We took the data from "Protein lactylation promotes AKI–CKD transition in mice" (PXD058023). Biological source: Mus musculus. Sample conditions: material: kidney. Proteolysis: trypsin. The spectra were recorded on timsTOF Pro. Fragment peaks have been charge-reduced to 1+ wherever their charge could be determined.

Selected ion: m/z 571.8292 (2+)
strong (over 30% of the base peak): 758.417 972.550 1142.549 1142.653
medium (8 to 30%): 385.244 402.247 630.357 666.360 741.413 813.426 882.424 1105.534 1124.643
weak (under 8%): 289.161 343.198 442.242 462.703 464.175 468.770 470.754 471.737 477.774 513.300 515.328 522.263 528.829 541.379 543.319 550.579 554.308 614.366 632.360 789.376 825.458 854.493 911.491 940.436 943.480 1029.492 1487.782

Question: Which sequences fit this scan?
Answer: GIK[hydroxyisobutyryl]QDLINR - 90%

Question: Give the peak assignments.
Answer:
- 289.161: y2
- 402.247: y3
- 515.328: y4
- 630.357: y5
- 758.417: y6
- 972.550: y7
- 543.319: y8++
- 385.244: b3
- 513.300: b4
- 741.413: b6
- 854.493: b7
- 477.774: y7-H2O++
- 1142.653: parent
- 343.198: K[hydroxyisobutyryl]Q internal

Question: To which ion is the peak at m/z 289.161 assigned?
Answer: The ion y2 gives the peak at m/z 289.161; it corresponds to the last 2 residues (NR), charge 1+.

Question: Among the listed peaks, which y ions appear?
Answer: y2, y3, y4, y5, y6, y7 and y8.